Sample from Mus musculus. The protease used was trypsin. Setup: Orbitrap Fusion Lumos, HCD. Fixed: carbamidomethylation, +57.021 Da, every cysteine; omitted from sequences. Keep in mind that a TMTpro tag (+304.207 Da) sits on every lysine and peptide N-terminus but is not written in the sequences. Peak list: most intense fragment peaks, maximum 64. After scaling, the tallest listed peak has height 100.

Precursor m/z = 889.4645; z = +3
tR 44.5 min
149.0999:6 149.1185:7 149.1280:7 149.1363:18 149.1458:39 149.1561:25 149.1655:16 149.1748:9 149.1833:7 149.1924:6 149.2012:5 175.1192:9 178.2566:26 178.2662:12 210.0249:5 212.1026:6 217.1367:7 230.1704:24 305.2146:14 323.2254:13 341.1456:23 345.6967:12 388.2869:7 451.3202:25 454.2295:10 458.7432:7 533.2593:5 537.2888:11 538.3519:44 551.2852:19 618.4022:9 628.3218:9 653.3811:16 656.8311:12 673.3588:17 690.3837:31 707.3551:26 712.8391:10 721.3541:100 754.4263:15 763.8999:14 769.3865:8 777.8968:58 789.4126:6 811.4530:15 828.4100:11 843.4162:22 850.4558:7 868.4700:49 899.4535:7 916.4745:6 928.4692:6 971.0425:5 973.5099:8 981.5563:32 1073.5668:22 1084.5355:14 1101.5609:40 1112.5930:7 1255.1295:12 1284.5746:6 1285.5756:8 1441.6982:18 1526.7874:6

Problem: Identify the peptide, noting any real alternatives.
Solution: NRDPEGQPGGELMLGGTDSK 99%

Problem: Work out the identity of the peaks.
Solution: 451.3202: y1, 538.3519: y2, 653.3811: y3, 754.4263: y4, 811.4530: y5, 868.4700: y6, 981.5563: y7, 1112.5930: y8, 690.3837: b3, 345.6967: b3^2, 916.4745: b5, 458.7432: b5^2, 973.5099: b6, 1101.5609: b7, 551.2852: b7^2, 628.3218: b9^2, 656.8311: b10^2, 1441.6982: b11, 721.3541: b11^2, 777.8968: b12^2, 843.4162: b13^2, 928.4692: b15^2, 850.4558: y6-H2O, 673.3588: b3-NH3, 899.4535: b5-NH3, 1084.5355: b7-NH3, 712.8391: b11-NH3^2, 769.3865: b12-NH3^2, 1073.5668: a7, 212.1026: int PGG, 341.1456: int PGGE, 454.2295: int PGGEL, 305.2146: tag ion

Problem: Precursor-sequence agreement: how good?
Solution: Compared with the calculated m/z (889.4615), the error amounts to +3.4 ppm.

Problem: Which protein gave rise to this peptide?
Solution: Cathepsin D (Ctsd, P18242), residues 232 to 251; the same sequence is also encoded elsewhere (other genes: 1).

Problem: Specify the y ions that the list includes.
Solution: y1, y2, y3, y4, y5, y6, y7 and y8.

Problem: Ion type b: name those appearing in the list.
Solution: b3, b5, b6, b7, b9, b10, b11, b12, b13 and b15.